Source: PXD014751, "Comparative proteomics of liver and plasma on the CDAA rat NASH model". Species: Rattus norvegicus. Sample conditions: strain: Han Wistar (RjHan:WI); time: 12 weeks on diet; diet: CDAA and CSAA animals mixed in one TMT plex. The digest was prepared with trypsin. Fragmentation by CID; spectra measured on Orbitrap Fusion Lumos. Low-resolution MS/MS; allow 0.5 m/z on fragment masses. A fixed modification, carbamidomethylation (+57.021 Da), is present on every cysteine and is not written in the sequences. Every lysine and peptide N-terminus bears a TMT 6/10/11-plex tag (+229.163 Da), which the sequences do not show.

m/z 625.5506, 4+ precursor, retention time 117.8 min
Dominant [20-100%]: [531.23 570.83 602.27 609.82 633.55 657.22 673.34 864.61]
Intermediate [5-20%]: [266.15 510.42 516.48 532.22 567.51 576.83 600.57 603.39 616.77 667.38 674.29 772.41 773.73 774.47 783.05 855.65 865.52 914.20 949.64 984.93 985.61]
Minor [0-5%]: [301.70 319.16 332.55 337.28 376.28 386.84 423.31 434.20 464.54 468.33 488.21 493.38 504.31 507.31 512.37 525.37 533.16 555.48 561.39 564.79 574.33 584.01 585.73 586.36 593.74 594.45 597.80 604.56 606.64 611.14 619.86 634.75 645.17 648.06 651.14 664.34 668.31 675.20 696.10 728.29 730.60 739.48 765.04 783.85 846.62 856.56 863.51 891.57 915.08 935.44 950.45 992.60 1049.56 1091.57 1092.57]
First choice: AHHDLGYFYGSSYVAAPDGSR [almost certain]
Modified residues: only the fixed ones
Molecular formula: C110[13C]4H160N29[15N]O34
Precursor error: -3.4 ppm
Share of listed intensity explained: 74%
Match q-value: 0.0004
Protein's organism: Rattus norvegicus
Labelled peaks: 609.82 b14+++, 657.22 b16+++, 531.23 y5, 864.61 b13++, 633.55 b15+++, 673.34 y7, 602.27 y6, 773.73 b12-H2O++, 576.83 b13+++ or b8-H2O++, 914.20 b14++, 532.22 y5 isotope, 603.39 y6 isotope, 855.65 b13-H2O++, 783.05 b12++, 772.41 y8, 949.64 b15++, 674.29 y7 isotope, 667.38 b9++, 266.15 y5++, 984.93 b16++, 696.10 b10++, 386.84 y8++, 301.70 y6++, 319.16 y3, 468.33 y9++, 555.48 y11++